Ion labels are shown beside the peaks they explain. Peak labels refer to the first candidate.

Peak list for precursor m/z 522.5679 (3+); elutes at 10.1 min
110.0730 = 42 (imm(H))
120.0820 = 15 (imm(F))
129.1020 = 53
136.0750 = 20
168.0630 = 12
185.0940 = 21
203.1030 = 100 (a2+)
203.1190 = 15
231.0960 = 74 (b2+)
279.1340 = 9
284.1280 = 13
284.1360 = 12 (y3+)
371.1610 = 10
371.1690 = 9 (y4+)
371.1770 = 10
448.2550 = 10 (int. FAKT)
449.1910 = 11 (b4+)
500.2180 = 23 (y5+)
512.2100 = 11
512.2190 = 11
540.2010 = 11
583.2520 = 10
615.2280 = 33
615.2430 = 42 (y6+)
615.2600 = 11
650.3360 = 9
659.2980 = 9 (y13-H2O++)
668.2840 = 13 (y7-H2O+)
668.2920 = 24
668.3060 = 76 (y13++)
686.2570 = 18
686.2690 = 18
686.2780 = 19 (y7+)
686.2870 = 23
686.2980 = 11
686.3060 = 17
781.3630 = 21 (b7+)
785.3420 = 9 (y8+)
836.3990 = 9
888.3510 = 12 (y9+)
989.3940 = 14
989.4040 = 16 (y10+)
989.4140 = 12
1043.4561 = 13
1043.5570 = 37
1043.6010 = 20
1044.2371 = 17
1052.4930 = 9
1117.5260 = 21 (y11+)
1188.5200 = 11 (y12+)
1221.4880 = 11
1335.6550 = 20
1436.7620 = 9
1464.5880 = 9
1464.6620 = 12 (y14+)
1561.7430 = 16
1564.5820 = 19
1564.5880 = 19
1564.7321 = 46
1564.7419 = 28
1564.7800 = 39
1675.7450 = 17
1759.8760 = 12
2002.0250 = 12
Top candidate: TEFAKTCVADESHAG (prob. 99%)
PTMs: none
Theoretical neutral mass: 1564.6828 Da
Backbone bonds with an ion: 12 of 14
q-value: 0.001
From protein: Albumin (ALB, P02769)
Precursor neutral mass: 1564.682 Da

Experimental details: Taxonomy: Homo sapiens. Sample conditions: run type: fraction series; strain: IHW09060; material: HLA-homozygous B lymphoblastoid cells; medium: RPMI with 15% fetal bovine serum and sodium pyruvate; extract: HLA-DQ-bound peptides (SPVL3 antibody affinity eluate); fraction: RP-HPLC fraction 18. Enzyme: none (no digestion step). The measurements were made on TripleTOF 5600.